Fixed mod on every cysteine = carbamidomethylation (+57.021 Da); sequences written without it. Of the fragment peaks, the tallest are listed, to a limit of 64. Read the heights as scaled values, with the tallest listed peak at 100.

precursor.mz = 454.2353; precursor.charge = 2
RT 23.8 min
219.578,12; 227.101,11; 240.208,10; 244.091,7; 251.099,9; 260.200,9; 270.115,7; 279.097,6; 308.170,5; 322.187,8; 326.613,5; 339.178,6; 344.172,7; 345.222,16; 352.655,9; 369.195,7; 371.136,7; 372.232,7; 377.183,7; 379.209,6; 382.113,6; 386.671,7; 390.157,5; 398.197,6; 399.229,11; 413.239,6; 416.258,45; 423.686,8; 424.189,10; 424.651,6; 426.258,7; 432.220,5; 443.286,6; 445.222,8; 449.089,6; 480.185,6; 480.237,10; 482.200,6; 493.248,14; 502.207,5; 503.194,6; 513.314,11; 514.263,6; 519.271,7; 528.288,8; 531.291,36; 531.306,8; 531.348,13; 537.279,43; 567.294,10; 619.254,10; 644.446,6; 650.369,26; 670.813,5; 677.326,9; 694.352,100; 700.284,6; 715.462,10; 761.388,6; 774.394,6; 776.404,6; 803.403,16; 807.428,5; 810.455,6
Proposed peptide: NVYDAGIR
Confidence: 0.98
Mods: none
Molecular formula: C39H62N12O13
Calculated monoisotopic mass: 906.4559 Da
Precursor mass error: +0.1 ppm
Source protein: Methyltransferase (CCNA_01415, A0A0H3C813)
Position in protein: 243-250
Termini: one end was not made by the enzyme
Assignments:
* 244.091 = int. DAG
* 345.222 = y(3)
* 377.183 = b(3)
* 399.229 = y(4)-NH3
* 416.258 = y(4)
* 445.222 = p-H2O++
* 514.263 = y(5)-NH3
* 531.291 = y(5)
* 677.326 = y(6)-NH3
* 694.352 = y(6)
* 776.404 = y(7)-NH3

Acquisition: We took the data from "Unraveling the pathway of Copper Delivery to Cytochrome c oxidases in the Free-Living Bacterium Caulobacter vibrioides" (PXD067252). Sample organism: Caulobacter vibrioides NA1000. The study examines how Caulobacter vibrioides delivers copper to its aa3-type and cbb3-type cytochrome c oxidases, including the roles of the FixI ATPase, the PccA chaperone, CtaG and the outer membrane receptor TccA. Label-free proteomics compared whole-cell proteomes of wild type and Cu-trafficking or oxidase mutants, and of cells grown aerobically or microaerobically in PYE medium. The sample: strain: NA1000; material: whole cells. The digesting enzyme was trypsin. Data were collected on timsTOF Pro.